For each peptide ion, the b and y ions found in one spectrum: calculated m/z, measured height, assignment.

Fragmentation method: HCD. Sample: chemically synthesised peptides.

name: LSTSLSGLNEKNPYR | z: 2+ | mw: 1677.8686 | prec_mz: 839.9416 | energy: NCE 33
175.119,11.5 "y(1)"
201.123,15.4 "b(2)"
302.171,3.2 "b(3)"
338.182,1.7 "y(2)"
389.203,8.1 "b(4)"
435.235,35.8 "y(3)"
460.733,1.9 "y(7)(2+)"
502.287,1.2 "b(5)"
517.275,1.8 "y(8)(2+)"
545.786,5.6 "y(9)(2+)"
549.278,22.1 "y(4)"
589.302,19.7 "y(10)(2+)"
645.844,11.2 "y(11)(2+)"
646.341,7.4 "b(7)"
677.373,21.7 "y(5)"
689.360,16.0 "y(12)(2+)"
739.884,22.8 "y(13)(2+)"
752.886,1.0 "b(14)(2+)"
759.425,1.0 "b(8)"
783.400,16.9 "y(14)(2+)"
806.416,14.3 "y(6)"
920.458,38.3 "y(7)"
1002.510,1.7 "b(10)"
1033.542,14.5 "y(8)"
1090.564,55.5 "y(9)"
1130.605,1.0 "b(11)"
1177.596,100.0 "y(10)"
1244.648,3.6 "b(12)"
1290.680,21.7 "y(11)"
1377.712,19.1 "y(12)"
1478.760,6.6 "y(13)"
1504.764,0.9 "b(14)"
1565.792,3.0 "y(14)"

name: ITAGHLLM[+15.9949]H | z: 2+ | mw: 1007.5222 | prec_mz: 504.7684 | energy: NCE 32
156.077,100.0 "y(1)"
215.139,25.5 "b(2)"
303.112,16.0 "y(2)"
333.673,17.0 "y(5)(2+)"
343.198,2.4 "b(4)"
362.184,22.0 "y(6)(2+)"
397.703,32.8 "y(7)(2+)"
448.226,63.5 "y(8)(2+)"
480.257,19.6 "b(5)"
529.280,23.1 "y(4)"
593.341,24.5 "b(6)"
666.339,13.6 "y(5)"
706.425,8.4 "b(7)"
723.361,23.7 "y(6)"
794.398,38.7 "y(7)"
853.460,9.9 "b(8)"
895.445,28.0 "y(8)"

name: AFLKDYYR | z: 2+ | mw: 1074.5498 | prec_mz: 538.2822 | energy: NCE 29
175.119,11.8 "y(1)"
219.113,69.7 "b(2)"
332.197,7.5 "b(3)"
338.182,4.5 "y(2)"
372.687,27.2 "y(5)(2+)"
429.229,58.3 "y(6)(2+)"
460.292,0.6 "b(4)"
501.246,39.7 "y(3)"
502.764,37.0 "y(7)(2+)"
575.319,7.0 "b(5)"
616.273,90.9 "y(4)"
738.382,1.6 "b(6)"
744.367,100.0 "y(5)"
857.452,82.7 "y(6)"
901.445,1.5 "b(7)"
1004.520,3.3 "y(7)"

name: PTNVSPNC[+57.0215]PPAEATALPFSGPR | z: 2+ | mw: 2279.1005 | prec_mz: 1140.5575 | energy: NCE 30
175.119,3.8 "y(1)"
199.108,3.8 "b(2)"
272.172,2.7 "y(2)"
313.151,30.2 "b(3)"
329.193,4.3 "y(3)"
412.219,19.2 "b(4)"
416.225,4.4 "y(4)"
499.251,28.7 "b(5)"
596.304,3.9 "b(6)"
660.346,55.2 "y(6)"
705.872,40.9 "y(14)(2+)"
710.347,6.1 "b(7)"
773.430,9.8 "y(7)"
785.888,4.7 "y(15)(2+)"
844.468,7.0 "y(8)"
870.377,15.3 "b(8)"
891.436,33.3 "y(17)(2+)"
934.952,8.3 "y(18)(2+)"
945.515,10.4 "y(9)"
1016.552,19.0 "y(10)"
1145.595,8.0 "y(11)"
1216.632,3.3 "y(12)"
1313.685,23.8 "y(13)"
1335.600,3.4 "b(13)"
1410.738,100.0 "y(14)"
1570.768,13.3 "y(15)"
1684.811,3.5 "y(16)"
1781.864,48.6 "y(17)"
1868.896,15.7 "y(18)"
1967.964,3.3 "y(19)"

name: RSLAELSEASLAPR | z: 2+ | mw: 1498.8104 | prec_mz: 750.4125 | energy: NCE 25
175.119,43.8 "y(1)"
272.172,30.2 "y(2)"
557.304,47.7 "b(5)"
614.362,100.0 "y(6)"
743.405,60.7 "y(7)"
886.463,75.5 "b(8)"
943.521,82.9 "y(9)"
1157.616,31.3 "b(11)"
1228.653,92.8 "b(12)"
1256.684,24.6 "y(12)"
1343.717,61.9 "y(13)"

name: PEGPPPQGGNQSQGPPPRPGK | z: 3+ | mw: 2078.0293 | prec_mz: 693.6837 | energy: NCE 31
147.113,41.5 "y(1)"
227.103,72.1 "b(2)"
284.124,64.1 "b(3)"
301.187,31.4 "y(3)"
374.727,36.4 "y(7)(2+)"
381.177,26.4 "b(4)"
403.238,20.5 "y(8)(2+)"
478.230,30.6 "b(5)"
554.341,15.4 "y(5)"
651.394,50.6 "y(6)"
688.855,8.9 "y(14)(2+)"
748.446,67.3 "y(7)"
760.362,21.2 "b(8)"
801.411,44.5 "y(16)(2+)"
805.468,100.0 "y(8)"
849.937,90.2 "y(17)(2+)"
889.932,10.9 "b(18)(2+)"
898.464,27.8 "y(18)(2+)"
926.974,99.4 "y(19)(2+)"
931.427,12.4 "b(10)"
1020.559,9.4 "y(10)"
1059.485,11.1 "b(11)"

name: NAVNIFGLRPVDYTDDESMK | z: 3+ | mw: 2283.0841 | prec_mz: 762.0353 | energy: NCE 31
147.113,19.8 "y(1)"
186.087,61.9 "b(2)"
278.153,18.2 "y(2)"
285.156,48.5 "b(3)"
365.185,16.5 "y(3)"
399.199,8.7 "b(4)"
494.228,12.8 "y(4)"
512.283,10.0 "b(5)"
609.255,16.4 "y(5)"
728.325,9.0 "y(12)(2+)"
784.867,5.7 "y(13)(2+)"
813.377,30.3 "y(14)(2+)"
825.329,5.7 "y(7)"
886.912,78.2 "y(15)(2+)"
943.454,27.4 "y(16)(2+)"
988.393,14.6 "y(8)"
1000.475,100.0 "y(17)(2+)"
1050.009,40.6 "y(18)(2+)"
1103.420,6.8 "y(9)"
1299.541,9.3 "y(11)"

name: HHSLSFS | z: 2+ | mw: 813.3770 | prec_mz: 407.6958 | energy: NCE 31
106.050,3.1 "y(1)"
238.124,6.3 "b(4)(2+)"
253.118,24.5 "y(2)"
275.125,100.0 "b(2)"
281.640,24.5 "b(5)(2+)"
355.174,2.5 "b(6)(2+)"
362.157,21.0 "b(3)"
475.241,12.9 "b(4)"
562.273,45.2 "b(5)"
709.342,5.9 "b(6)"

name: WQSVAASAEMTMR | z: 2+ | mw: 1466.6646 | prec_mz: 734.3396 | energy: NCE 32
175.119,10.3 "y(1)"
306.159,2.4 "y(2)"
315.145,24.6 "b(2)"
402.177,9.7 "b(3)"
407.207,3.2 "y(3)"
484.220,1.2 "y(9)(2+)"
501.246,1.4 "b(4)"
538.248,10.4 "y(4)"
667.290,6.4 "y(5)"
738.327,11.7 "y(6)"
825.359,29.5 "y(7)"
896.396,37.5 "y(8)"
967.434,62.5 "y(9)"
1066.502,23.1 "y(10)"
1153.534,100.0 "y(11)"
1281.593,10.9 "y(12)"

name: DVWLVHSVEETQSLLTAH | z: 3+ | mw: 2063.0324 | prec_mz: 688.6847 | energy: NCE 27
156.077,46.9 "y(1)"
215.103,32.3 "b(2)"
227.114,14.3 "y(2)"
328.162,36.1 "y(3)"
385.214,6.7 "y(7)(2+)"
401.182,24.1 "b(3)"
435.738,11.9 "y(8)(2+)"
441.246,51.7 "y(4)"
514.266,13.4 "b(4)"
533.272,4.1 "b(9)(2+)"
554.330,34.1 "y(5)"
597.793,7.9 "b(10)(2+)"
613.334,6.0 "b(5)"
641.362,100.0 "y(6)"
648.317,14.8 "b(11)(2+)"
726.360,17.6 "y(13)(2+)"
750.393,7.2 "b(6)"
755.862,11.5 "b(13)(2+)"
769.420,26.4 "y(7)"
775.894,15.9 "y(14)(2+)"
832.436,20.2 "y(15)(2+)"
837.425,6.8 "b(7)"
868.946,3.5 "b(15)(2+)"
870.468,19.6 "y(8)"
919.470,6.7 "b(16)(2+)"
925.476,79.4 "y(16)(2+)"
936.494,12.3 "b(8)"
999.511,10.1 "y(9)"
1065.536,25.8 "b(9)"
1128.553,8.0 "y(10)"
1194.579,26.0 "b(10)"
1295.627,4.7 "b(11)"